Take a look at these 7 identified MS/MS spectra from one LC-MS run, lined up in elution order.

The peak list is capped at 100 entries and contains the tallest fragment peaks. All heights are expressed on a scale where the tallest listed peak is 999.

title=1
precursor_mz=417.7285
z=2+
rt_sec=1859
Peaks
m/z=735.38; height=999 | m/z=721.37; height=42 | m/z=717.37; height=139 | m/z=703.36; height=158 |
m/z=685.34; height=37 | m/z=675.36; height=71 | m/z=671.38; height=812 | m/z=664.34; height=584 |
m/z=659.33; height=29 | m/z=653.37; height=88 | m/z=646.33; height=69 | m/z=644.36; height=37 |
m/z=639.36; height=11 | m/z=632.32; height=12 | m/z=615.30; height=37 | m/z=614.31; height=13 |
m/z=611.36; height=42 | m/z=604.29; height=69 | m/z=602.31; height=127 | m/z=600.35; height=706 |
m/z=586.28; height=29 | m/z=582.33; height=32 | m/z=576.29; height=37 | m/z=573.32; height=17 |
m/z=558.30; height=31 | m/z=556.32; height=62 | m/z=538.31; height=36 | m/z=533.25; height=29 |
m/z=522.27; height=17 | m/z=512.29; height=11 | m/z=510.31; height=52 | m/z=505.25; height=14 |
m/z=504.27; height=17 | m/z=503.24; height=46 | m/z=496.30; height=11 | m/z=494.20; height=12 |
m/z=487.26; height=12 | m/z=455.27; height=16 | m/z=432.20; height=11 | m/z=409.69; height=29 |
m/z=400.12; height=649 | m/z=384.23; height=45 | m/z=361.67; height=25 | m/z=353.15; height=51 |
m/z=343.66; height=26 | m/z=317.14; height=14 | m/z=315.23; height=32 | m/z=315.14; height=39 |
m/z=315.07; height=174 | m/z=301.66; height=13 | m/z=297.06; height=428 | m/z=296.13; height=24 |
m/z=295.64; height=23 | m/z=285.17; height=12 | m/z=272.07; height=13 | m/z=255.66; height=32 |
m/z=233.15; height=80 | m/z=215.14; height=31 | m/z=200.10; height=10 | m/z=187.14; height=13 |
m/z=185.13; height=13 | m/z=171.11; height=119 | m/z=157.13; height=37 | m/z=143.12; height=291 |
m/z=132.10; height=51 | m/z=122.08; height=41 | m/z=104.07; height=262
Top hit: VAGRAM(+15.99)TL
Confidence in the match: 99%
Close rivals: none close
PTMs: oxidation on M6; Elemental formula: C34H63N11O11S; Intensity explained: 62%; Cleavages seen: 6 of 7; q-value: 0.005; Order not fixed by the main ion series: G3-R4
Peak labels: 735.38 -> y(7) | 671.38 -> y(7)-CH4SO | 600.35 -> y(6)-CH4SO | 664.34 -> y(6) | 143.12 -> a(2) | 703.36 -> b(7) | 717.37 -> y(7)-H2O | 602.31 -> b(6) | 171.11 -> b(2) | 233.15 -> y(2) | 675.36 -> a(7) | 646.33 -> y(6)-H2O | 132.10 -> y(1) | 384.23 -> b(4) | 685.34 -> b(7)-H2O | 538.31 -> b(6)-CH4SO | 215.14 -> y(2)-H2O | 455.27 -> b(5) | 301.66 -> b(6)++ | 285.17 -> internal AGR | 639.36 -> b(7)-CH4SO | 432.20 -> internal GRAM(+15.99)

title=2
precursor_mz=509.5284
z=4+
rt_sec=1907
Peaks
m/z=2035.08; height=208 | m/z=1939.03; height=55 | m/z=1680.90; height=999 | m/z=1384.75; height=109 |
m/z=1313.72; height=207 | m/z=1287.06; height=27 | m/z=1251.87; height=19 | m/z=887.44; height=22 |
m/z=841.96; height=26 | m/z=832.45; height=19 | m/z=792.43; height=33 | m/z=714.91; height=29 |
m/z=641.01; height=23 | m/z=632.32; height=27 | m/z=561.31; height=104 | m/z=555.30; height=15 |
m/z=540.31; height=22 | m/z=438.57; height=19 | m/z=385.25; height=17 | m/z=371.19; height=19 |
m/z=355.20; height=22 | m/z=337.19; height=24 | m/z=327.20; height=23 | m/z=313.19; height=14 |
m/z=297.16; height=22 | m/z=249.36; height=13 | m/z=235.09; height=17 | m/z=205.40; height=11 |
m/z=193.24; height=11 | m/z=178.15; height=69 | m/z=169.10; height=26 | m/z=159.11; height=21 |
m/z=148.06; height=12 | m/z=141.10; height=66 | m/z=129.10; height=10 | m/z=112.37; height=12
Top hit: PASVPAQAPKRTQAPTKASE
Confidence in the match: 90%
Close rivals: none close
PTMs: none; Elemental formula: C87H147N27O29; Intensity explained: 76%; Cleavages seen: 8 of 19; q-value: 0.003; Order not fixed by the main ion series: P1-A2, S3-V4, A6-Q7, P9-A14, P15-A18
Peak labels: 1680.90 -> y(16) | 2035.08 -> precursor | 1313.72 -> y(12) | 1384.75 -> y(13) | 141.10 -> a(2) | 792.43 -> y(15)++ | 632.32 -> y(6) | 169.10 -> b(2) | 337.19 -> b(4)-H2O | 327.20 -> a(4) | 297.16 -> internal PAQ | 355.20 -> b(4) | 438.57 -> y(12)+++ | 235.09 -> y(2) | 148.06 -> y(1)

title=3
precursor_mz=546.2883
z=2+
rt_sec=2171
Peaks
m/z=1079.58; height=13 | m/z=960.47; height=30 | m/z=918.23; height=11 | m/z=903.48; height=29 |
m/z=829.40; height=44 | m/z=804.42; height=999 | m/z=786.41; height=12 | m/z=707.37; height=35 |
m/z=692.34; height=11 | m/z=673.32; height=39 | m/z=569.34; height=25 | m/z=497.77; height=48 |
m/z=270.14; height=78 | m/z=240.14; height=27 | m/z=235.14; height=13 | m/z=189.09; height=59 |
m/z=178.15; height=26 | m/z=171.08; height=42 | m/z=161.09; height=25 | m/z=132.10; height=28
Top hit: TSVPSRSSSAL
Confidence in the match: 90%
Close rivals: none close
PTMs: none; Elemental formula: C44H78N14O18; Intensity explained: 84%; Cleavages seen: 4 of 10; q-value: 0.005; Order not fixed by the main ion series: T1-S2, S5-A10
Peak labels: 804.42 -> y(8) | 270.14 -> b(3)-H2O | 189.09 -> b(2) | 171.08 -> b(2)-H2O | 707.37 -> y(7) | 960.47 -> b(10) | 903.48 -> y(9) | 132.10 -> y(1) | 161.09 -> a(2) | 786.41 -> y(8)-H2O

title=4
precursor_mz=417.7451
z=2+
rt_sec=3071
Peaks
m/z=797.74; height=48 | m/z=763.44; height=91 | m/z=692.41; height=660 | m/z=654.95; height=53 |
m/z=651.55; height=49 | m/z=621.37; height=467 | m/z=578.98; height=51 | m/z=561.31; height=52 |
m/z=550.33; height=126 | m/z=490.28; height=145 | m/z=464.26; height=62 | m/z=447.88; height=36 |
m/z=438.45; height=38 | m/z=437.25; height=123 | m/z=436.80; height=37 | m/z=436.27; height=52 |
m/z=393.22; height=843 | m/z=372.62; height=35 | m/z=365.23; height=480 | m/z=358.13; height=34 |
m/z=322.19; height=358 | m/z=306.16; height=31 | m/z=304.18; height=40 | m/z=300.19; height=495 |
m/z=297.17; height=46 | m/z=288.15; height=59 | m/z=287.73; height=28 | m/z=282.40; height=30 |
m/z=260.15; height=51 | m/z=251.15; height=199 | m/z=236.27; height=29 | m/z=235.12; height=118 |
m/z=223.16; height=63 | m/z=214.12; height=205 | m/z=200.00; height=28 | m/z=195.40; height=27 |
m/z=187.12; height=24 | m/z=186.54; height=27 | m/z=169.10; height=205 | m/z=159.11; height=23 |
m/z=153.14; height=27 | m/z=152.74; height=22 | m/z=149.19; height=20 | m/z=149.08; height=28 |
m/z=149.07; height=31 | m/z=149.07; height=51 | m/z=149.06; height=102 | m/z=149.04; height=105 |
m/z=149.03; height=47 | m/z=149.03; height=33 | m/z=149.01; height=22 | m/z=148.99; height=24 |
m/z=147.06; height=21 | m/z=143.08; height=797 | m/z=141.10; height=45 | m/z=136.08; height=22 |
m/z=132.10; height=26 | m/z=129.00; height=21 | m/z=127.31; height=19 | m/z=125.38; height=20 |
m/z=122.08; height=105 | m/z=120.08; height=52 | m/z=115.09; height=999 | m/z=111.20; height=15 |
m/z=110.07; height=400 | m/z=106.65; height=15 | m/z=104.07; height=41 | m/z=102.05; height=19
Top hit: AAAALHPAL
Confidence in the match: 99%
Close rivals: none close
PTMs: none; Elemental formula: C38H63N11O10; Intensity explained: 72%; Cleavages seen: 7 of 8; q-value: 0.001; Order not fixed by the main ion series: P7-A8
Peak labels: 115.09 -> a(2) | 393.22 -> internal AALH | 143.08 -> b(2) | 692.41 -> y(7) | 300.19 -> y(3) | 621.37 -> y(6) | 110.07 -> imm. H | 322.19 -> internal ALH | 169.10 -> internal PA | 214.12 -> b(3) | 251.15 -> internal LH | 550.33 -> y(5) | 437.25 -> y(4) | 235.12 -> internal HP | 763.44 -> y(8) | 223.16 -> internal LH-CO | 141.10 -> internal PA-CO | 306.16 -> internal HPA | 132.10 -> y(1)

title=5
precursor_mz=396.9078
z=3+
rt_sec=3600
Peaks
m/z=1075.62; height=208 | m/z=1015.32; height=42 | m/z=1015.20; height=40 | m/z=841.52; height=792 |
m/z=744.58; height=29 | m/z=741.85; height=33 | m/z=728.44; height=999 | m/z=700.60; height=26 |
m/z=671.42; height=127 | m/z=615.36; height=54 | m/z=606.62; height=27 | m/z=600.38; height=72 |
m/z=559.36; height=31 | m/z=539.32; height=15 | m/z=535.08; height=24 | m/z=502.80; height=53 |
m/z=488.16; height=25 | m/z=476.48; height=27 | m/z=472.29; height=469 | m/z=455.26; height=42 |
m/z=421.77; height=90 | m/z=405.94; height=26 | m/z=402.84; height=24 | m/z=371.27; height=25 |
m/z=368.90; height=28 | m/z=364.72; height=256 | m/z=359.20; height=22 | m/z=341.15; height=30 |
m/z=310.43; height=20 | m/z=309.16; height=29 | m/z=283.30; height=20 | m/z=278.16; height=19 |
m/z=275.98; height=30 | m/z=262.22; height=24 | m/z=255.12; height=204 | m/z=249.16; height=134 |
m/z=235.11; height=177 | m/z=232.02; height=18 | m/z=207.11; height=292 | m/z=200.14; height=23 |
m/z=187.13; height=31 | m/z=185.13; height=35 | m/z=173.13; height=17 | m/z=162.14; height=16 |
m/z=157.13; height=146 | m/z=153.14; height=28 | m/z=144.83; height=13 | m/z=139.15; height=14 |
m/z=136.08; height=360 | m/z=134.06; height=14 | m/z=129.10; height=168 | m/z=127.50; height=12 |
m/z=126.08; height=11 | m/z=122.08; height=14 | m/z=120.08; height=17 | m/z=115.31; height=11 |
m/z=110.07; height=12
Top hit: LAYLGAKPRSL
Confidence in the match: 99%
Close rivals: none close
PTMs: none; Elemental formula: C55H93N15O14; Intensity explained: 73%; Cleavages seen: 7 of 10; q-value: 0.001; Order not fixed by the main ion series: P8-L11
Peak labels: 728.44 -> y(7) | 841.52 -> y(8) | 472.29 -> y(4) | 136.08 -> imm. Y | 207.11 -> internal AY-CO | 364.72 -> y(7)++ | 1075.62 -> y(10) | 235.11 -> internal AY | 157.13 -> a(2) | 671.42 -> y(6) | 600.38 -> y(5) | 502.80 -> y(9)++ | 455.26 -> y(4)-NH3 | 185.13 -> b(2) | 200.14 -> internal AK

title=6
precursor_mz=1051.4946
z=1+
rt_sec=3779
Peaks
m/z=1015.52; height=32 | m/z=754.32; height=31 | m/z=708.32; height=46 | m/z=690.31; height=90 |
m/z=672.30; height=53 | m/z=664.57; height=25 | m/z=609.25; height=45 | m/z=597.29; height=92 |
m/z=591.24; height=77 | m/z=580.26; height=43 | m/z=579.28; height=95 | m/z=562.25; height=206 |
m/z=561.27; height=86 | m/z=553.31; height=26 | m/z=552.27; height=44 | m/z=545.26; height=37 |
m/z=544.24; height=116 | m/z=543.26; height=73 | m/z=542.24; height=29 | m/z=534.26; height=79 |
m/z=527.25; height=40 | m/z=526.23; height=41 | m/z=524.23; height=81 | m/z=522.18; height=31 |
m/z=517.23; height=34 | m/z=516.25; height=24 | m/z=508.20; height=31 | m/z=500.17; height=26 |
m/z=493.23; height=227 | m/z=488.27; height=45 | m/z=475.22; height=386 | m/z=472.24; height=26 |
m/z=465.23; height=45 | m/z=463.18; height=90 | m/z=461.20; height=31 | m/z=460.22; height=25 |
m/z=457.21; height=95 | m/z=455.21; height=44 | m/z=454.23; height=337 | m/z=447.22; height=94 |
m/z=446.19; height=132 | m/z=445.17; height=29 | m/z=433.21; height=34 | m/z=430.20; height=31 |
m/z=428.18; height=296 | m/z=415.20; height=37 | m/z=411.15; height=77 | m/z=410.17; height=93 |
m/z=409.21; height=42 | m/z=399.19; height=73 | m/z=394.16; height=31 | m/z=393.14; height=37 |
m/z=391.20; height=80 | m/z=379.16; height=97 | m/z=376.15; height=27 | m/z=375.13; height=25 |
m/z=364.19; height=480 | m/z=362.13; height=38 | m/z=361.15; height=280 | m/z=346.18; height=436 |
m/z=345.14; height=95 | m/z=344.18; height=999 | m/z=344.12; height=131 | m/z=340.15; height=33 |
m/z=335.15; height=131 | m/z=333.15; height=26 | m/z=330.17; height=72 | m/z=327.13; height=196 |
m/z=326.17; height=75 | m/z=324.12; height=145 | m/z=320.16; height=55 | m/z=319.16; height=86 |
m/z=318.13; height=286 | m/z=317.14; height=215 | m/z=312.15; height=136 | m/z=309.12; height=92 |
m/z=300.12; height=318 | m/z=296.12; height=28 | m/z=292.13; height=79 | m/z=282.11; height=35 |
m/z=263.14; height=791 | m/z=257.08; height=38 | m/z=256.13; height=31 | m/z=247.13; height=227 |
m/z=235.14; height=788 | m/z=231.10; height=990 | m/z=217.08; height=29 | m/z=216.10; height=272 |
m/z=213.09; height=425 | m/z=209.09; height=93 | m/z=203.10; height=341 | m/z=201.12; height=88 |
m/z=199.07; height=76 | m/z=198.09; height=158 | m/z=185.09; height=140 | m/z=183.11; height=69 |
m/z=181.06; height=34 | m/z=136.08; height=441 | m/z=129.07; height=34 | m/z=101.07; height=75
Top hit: YVTESQPDL
Confidence in the match: 99%
Close rivals: none close
PTMs: none; Elemental formula: C46H70N10O18; Intensity explained: 50%; Cleavages seen: 6 of 8; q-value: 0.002; Order not fixed by the main ion series: Y1-V2, D8-L9
Peak labels: 344.18 -> y(3) | 263.14 -> b(2) | 235.14 -> a(2) | 364.19 -> b(3) | 136.08 -> imm. Y | 475.22 -> b(4)-H2O | 454.23 -> y(4)-H2O | 300.12 -> internal TES-H2O | 428.18 -> internal SQPD | 318.13 -> internal TES | 247.13 -> y(2) | 493.23 -> b(4) | 562.25 -> b(5)-H2O | 327.13 -> internal ESQ-H2O | 312.15 -> internal VTE-H2O | 446.19 -> internal TESQ | 345.14 -> internal ESQ | 690.31 -> b(6)-H2O | 326.17 -> y(3)-H2O | 101.07 -> imm. Q | 330.17 -> internal VTE | 708.32 -> b(6) | 465.23 -> a(4) | 455.21 -> y(4)-NH3 | 552.27 -> a(5) | 580.26 -> b(5) | 542.24 -> y(5)-NH3 | 472.24 -> y(4)

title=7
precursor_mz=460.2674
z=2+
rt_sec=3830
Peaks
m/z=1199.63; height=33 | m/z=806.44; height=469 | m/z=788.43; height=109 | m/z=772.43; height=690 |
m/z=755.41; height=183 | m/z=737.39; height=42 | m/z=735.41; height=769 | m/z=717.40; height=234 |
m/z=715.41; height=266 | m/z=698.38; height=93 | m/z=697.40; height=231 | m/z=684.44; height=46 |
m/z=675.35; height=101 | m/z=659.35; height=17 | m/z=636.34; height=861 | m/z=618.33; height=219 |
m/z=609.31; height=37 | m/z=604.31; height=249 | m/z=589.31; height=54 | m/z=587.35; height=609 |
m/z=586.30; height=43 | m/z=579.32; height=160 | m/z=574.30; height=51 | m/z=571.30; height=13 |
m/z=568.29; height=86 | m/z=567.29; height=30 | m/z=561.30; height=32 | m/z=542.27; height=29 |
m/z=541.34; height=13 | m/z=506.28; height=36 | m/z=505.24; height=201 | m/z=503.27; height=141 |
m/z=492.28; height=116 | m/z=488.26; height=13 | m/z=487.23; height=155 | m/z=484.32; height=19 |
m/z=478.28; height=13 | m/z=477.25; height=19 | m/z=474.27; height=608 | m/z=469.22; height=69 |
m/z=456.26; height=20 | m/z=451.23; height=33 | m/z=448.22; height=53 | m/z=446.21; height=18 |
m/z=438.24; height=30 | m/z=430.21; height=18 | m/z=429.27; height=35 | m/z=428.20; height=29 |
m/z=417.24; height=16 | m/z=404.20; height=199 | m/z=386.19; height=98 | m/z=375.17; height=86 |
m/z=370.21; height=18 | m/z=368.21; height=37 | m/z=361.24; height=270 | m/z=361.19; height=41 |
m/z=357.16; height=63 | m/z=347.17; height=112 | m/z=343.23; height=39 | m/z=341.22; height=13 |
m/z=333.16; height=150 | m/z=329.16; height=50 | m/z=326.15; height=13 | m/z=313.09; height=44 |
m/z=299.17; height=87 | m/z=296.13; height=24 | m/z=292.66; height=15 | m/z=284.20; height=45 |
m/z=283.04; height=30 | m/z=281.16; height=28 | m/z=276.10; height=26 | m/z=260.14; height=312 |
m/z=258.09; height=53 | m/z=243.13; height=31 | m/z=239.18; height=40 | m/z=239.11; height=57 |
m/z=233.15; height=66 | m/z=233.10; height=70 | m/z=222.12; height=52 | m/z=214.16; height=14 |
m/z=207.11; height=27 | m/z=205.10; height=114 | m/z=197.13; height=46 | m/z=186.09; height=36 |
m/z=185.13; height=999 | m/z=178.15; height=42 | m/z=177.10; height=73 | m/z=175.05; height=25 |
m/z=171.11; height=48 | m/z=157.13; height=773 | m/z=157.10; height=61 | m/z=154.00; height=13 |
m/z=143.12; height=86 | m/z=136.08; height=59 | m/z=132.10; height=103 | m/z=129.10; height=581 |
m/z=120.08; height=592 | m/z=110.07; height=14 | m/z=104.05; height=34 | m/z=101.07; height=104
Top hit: LAVGSMKTL
Confidence in the match: 99%
Close rivals: none close
PTMs: none; Elemental formula: C40H74N10O12S; Intensity explained: 52%; Cleavages seen: 8 of 8; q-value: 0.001; Order not fixed by the main ion series: none
Peak labels: 185.13 -> b(2) | 636.34 -> y(6) | 157.13 -> a(2) | 735.41 -> y(7) | 129.10 -> internal VG-CO | 806.44 -> y(8) | 260.14 -> internal MK | 361.24 -> y(3) | 717.40 -> y(7)-H2O | 618.33 -> y(6)-H2O | 404.20 -> internal GSMK | 579.32 -> y(5) | 492.28 -> y(4) | 347.17 -> internal SMK | 788.43 -> b(8) | 132.10 -> y(1) | 375.17 -> internal VGSM | 143.12 -> internal AV-CO | 233.15 -> y(2) | 157.10 -> internal VG | 448.22 -> internal SMKT | 258.09 -> internal GSM-H2O | 329.16 -> internal SMK-H2O | 171.11 -> internal AV | 284.20 -> b(3) | 343.23 -> y(3)-H2O | 368.21 -> y(7)++ | 104.05 -> imm. M | 561.30 -> y(5)-H2O | 281.16 -> y(5)-H2O++ | 276.10 -> internal GSM | 341.22 -> b(4)

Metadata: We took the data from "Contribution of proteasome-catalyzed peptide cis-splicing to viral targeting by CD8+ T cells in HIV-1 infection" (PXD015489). The sample material stems from Homo sapiens. Sample details: strain: CD4.221 HLA-C*03:03 transfectant; material: B cell line cells; treatment: HIV-1 NL4-3 infection; extract: HLA class I-bound peptides (W6/32 immunoprecipitation). Sample preparation did not include digestion with a protease. Recorded on Orbitrap Fusion Lumos.